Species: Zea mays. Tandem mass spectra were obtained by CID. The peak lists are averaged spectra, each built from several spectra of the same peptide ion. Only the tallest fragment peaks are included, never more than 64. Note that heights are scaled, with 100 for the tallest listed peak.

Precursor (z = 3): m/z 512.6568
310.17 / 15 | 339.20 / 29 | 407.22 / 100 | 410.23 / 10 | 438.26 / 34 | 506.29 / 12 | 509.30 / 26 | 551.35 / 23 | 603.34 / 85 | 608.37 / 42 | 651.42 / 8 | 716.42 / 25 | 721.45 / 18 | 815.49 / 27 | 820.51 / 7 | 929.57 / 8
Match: VAPIQVIVIPVPYK - 0.99
Mods: none
Molecular formula: C76H126N16O17
Intensity explained: 96%
Residues whose order the peaks leave open: V1-Q5, Y13-K14
Fragment ions:
310.17 / 15 [y2] | 339.20 / 29 [int(PIQ)] | 407.22 / 100 [y3] | 410.23 / 10 [int(APIQ)] | 438.26 / 34 [int(PIQV)] | 506.29 / 12 [y4] | 509.30 / 26 [b5] | 551.35 / 23 [int(PIQVI)] | 603.34 / 85 [y5] | 608.37 / 42 [b6] | 651.42 / 8 [?] | 716.42 / 25 [y6] | 721.45 / 18 [b7] | 815.49 / 27 [y7] | 820.51 / 7 [b8] | 929.57 / 8 [?]